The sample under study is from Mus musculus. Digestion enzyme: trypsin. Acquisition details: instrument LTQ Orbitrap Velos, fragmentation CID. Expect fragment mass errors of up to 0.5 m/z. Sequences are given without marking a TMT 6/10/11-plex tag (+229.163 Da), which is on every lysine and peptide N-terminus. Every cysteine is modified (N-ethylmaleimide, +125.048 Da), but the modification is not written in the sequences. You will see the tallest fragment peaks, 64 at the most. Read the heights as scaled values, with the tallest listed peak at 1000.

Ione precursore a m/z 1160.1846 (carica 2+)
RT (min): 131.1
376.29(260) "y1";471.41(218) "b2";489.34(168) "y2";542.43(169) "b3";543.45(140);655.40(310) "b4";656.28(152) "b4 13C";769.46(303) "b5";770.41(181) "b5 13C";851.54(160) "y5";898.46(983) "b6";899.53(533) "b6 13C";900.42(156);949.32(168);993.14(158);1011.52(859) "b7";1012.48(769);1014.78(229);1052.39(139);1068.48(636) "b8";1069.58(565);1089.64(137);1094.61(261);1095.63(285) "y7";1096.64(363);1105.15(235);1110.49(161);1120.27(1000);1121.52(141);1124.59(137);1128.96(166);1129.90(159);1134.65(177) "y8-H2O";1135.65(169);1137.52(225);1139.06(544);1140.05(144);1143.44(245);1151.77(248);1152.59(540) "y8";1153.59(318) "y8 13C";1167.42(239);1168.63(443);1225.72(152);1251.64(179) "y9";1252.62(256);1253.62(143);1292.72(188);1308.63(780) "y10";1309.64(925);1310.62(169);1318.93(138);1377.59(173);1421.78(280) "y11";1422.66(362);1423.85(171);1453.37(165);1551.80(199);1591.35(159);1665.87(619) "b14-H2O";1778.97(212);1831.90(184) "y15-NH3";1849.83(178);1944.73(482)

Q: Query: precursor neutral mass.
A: The neutral mass is 2318.355 Da, from (m/z − 1.00728) × 2.

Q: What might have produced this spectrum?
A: IQAINEIGVGPFSQFIK
Match confidence: confident
Could also be: none

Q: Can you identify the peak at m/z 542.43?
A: m/z 542.43 is b3: the first 3 residues (IQA), charge 1+.